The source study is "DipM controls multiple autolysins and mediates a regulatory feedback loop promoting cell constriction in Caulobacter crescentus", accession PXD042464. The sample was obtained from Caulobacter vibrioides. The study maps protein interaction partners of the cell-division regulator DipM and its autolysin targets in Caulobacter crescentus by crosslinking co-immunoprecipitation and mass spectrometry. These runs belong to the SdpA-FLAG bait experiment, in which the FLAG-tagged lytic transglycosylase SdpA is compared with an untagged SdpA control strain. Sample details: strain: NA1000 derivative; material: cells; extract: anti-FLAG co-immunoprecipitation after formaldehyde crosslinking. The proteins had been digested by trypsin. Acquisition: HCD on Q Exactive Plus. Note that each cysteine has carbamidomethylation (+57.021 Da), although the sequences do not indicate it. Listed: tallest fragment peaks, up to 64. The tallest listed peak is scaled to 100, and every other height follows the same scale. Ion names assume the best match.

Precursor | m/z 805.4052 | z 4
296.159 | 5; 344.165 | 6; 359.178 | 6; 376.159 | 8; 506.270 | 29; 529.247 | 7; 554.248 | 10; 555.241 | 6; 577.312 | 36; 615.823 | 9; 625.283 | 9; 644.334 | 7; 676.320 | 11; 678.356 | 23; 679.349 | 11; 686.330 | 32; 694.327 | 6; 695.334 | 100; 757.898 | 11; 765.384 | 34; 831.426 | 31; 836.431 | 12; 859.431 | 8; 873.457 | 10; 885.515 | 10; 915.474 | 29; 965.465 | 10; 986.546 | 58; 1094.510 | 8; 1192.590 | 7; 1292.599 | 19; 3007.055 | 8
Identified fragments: y_3 +IW[Dioxidation]R (506.270), y_4 +A (577.312), y_5 +T (678.356), y_6 +S (765.384), y_7 +A (836.431), y_8 +E (965.465), y_9 +E (1094.510), y_11 +PT (1292.599), y_12^2 +P (695.334), b_8 (873.457), b_9 +L (986.546), b_11^2 +PM[Oxidation] (615.823), b_14^2 +VAN (757.898), b_15^2 +F (831.426), b_17^2 +PA (915.474), y_2-NH3 (376.159), y_12-H2O^2 (686.330), internal-PPT (296.159), internal-PM[Oxidation]V (344.165), internal-PM[Oxidation]VAN (529.247), internal-PPTEE (554.248), internal-PPTEEA (625.283)
Hits:
  RKGMDTLALPM[Oxidation]VANFPAPPTEEASTAIW[Dioxidation]R | more likely than not, 80%
  RKGMDTLALP[Oxidation]MVANFPAPPTEEASTAIW[Dioxidation]R | less likely, 5%
  other | less likely, 15%
Protein match: Soluble lytic murein transglycosylase SdpA (sdpA, A0A0H3C7P1)
Residues: 277-305